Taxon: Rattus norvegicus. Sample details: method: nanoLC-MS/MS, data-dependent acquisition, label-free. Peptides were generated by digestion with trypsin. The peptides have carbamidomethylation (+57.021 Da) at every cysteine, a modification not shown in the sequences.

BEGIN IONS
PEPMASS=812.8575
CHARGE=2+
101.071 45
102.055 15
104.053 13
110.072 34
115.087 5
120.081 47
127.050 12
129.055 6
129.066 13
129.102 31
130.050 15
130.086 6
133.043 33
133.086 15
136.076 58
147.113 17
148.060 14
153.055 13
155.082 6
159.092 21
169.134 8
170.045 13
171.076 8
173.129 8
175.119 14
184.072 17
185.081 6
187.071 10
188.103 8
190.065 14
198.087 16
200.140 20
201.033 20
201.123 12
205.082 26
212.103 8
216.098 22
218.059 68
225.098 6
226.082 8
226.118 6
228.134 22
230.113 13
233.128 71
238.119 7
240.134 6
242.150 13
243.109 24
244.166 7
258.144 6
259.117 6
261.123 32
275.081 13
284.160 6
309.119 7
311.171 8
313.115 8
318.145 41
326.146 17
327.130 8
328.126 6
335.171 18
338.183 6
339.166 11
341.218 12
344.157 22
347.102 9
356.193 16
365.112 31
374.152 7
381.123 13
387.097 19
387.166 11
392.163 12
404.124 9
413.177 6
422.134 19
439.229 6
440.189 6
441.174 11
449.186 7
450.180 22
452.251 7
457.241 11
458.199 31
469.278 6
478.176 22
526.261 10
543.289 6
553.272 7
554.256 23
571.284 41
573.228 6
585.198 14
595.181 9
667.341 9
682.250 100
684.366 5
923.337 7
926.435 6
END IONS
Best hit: NTQNLIQMPYGCGE
P(correct): 80%
Other possibilities: NTQNLLQMPYGCGE (prob. 20%)
Assigned peaks under the best match: 101.071 Q immonium; 102.055 E immonium; 104.053 M immonium; 130.050 y1-H2O; 133.043 C(cam) immonium; 136.076 Y immonium; 148.060 y1; 187.071 y2-H2O; 188.103 a2; 198.087 b2-H2O; 205.082 y2; 216.098 b2; 275.081 internal GCG; 318.145 internal PYG; 326.146 b3-H2O; 327.130 b3-NH3; 341.218 internal NLI; 344.157 b3; 347.102 y3-H2O; 356.193 internal QNL; 365.112 y3; 381.123 internal YGC; 392.163 internal MPY; 404.124 y4-H2O; 422.134 y4; 440.189 b4-H2O; 441.174 b4-NH3; 449.186 internal MPYG; 457.241 internal TQNL; 458.199 b4; 469.278 internal QNLI; 478.176 internal PYGC; 543.289 a5; 553.272 b5-H2O; 554.256 b5-NH3; 571.284 b5; 585.198 y5; 667.341 b6-NH3; 682.250 y6; 684.366 b6; 923.337 y8-H2O; 926.435 b8-NH3